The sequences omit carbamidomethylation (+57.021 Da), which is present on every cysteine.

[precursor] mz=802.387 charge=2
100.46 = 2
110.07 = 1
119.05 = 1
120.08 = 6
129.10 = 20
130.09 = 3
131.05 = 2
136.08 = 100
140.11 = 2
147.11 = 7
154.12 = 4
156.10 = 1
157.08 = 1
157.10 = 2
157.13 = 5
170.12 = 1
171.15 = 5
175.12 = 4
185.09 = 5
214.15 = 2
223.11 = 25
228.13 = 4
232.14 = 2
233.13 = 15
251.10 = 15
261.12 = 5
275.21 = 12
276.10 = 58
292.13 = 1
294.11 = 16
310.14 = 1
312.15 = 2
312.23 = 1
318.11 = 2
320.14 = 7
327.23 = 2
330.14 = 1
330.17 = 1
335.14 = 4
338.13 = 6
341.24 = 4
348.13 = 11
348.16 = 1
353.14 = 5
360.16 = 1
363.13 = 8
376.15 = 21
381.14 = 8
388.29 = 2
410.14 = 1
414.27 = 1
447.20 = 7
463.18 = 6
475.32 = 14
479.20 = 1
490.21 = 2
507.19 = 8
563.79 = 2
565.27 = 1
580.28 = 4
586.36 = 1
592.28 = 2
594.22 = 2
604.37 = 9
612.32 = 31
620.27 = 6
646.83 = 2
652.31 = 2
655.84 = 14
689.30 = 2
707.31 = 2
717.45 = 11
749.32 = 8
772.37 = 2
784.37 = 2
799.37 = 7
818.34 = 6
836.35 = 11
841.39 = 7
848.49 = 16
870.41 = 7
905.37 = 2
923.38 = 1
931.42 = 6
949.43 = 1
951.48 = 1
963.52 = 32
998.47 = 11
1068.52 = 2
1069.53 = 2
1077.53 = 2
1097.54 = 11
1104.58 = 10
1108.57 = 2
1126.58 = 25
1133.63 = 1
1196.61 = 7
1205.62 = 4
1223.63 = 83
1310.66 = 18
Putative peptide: [Carbamyl]-SYSPYDMLESIKK 0.85
PTMs: carbamylation on the N-terminus | Formula: C71H110N16O24S | Source protein: Annexin A2 (Anxa2, P07356) | Residues: 234-246 | Observed mass: 1602.759 Da | Order taken from the database: none
Peak annotations: 129.10 y1-H2O+, 130.09 y1-NH3+, 131.05 b1+, 136.08 imm(Y), 147.11 y1+, 157.10 int(SP-CO), 185.09 int(SP), 223.11 int(YS-CO), 233.13 int(PY-CO), 251.10 int(YS), 261.12 int(PY), 275.21 y2+, 276.10 b2-H2O+, 294.11 b2+, 312.15 int(LES-H2O), 330.14 int(YSP-H2O), 330.17 int(LES), 348.16 int(YSP), 353.14 a3+, 360.16 int(DML), 363.13 b3-H2O+, 376.15 int(PYD), 381.14 b3+, 388.29 y3+, 463.18 int(SPYD), 475.32 y4+, 507.19 int(PYDM), 563.79 y9++, 586.36 y5-H2O+, 604.37 y5+, 612.32 y10++, 620.27 int(PYDML), 646.83 y11-H2O++, 655.84 y11++, 717.45 y6+, 749.32 int(PYDMLE), 848.49 y7+, 963.52 y8+, 1108.57 y9-H2O+, 1126.58 y9+, 1205.62 y10-H2O+, 1223.63 y10+, 1310.66 y11+

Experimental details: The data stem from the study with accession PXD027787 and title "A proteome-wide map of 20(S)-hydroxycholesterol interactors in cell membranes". Species: Mus musculus. Experimental condition: strain: NIH3T3; material: cell lysate; extract: biotinylated 20(S)-hydroxycholesterol probe pulldown. Peptides were generated by digestion with trypsin. The method of fragmentation was HCD.